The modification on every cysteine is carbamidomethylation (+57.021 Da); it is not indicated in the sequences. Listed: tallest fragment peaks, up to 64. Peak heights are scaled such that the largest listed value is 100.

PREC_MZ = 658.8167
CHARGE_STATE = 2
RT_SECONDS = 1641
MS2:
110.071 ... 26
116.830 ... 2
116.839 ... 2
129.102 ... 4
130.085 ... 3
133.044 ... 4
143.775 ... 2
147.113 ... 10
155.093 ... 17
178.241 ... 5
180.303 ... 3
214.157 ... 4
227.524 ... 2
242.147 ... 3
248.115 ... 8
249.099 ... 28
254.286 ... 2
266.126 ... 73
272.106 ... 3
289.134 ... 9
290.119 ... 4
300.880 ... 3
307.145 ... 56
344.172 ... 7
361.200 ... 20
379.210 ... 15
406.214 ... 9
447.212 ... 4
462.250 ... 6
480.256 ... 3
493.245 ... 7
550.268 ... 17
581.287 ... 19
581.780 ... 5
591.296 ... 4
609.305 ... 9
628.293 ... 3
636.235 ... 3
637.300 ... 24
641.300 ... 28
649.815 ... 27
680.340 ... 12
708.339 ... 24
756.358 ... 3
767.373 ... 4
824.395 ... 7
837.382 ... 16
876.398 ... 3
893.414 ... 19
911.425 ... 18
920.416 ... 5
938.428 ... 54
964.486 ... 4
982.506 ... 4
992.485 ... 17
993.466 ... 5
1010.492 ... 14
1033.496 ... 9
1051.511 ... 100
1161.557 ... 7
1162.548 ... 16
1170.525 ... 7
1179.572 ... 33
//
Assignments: y1 = 147.11, y2 = 307.15, y3 = 406.21, y4 = 493.25, y5 = 550.27, y6 = 637.30, y7 = 708.34, y8 = 837.38, y9 = 938.43, y10 = 1051.51, y11 = 1179.57, b2 = 266.13, b3 = 379.21, b4 = 480.26, b5 = 609.31, b6 = 680.34, b7 = 767.37, b8 = 824.40, b9 = 911.43, b10 = 1010.49, b11 = 1170.53, y1-H2O = 129.10, y1-NH3 = 130.09, y2-H2O = 289.13, y2-NH3 = 290.12, y9-H2O = 920.42, y10-H2O = 1033.50, y11-H2O = 1161.56, y11-NH3 = 1162.55, y11-H2O++ = 581.29, y11-NH3++ = 581.78, b2-H2O = 248.12, b2-NH3 = 249.10, b3-H2O = 361.20, b4-H2O = 462.25, b5-H2O = 591.30, b9-H2O = 893.41, b9-H2O++ = 447.21, b10-H2O = 992.49, b10-NH3 = 993.47, p-H2O++ = 649.82, H immonium = 110.07, C(cam) immonium = 133.04
Putative peptide: HQLTEASGSVCK
Estimated confidence: very high
Elemental formula: C53H89N17O20S | Theoretical neutral mass: 1315.6190 Da | Precursor error: -0.2 ppm | Intensity explained: 88% | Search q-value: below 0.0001 | Species: Caenorhabditis elegans | Neutral mass: 1315.619 Da | Order not fixed by the main ion series: none

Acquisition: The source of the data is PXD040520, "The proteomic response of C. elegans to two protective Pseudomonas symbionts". This sample is of Caenorhabditis elegans origin. Experimental condition: material: whole body; genotype: wild type; treatment: Escherichia coli OP50 (control); time: 12 h post L4 (young adult); medium: peptone-free medium plates. Proteolytic enzyme: trypsin. MS2 spectra: HCD, acquired on Orbitrap Fusion Lumos.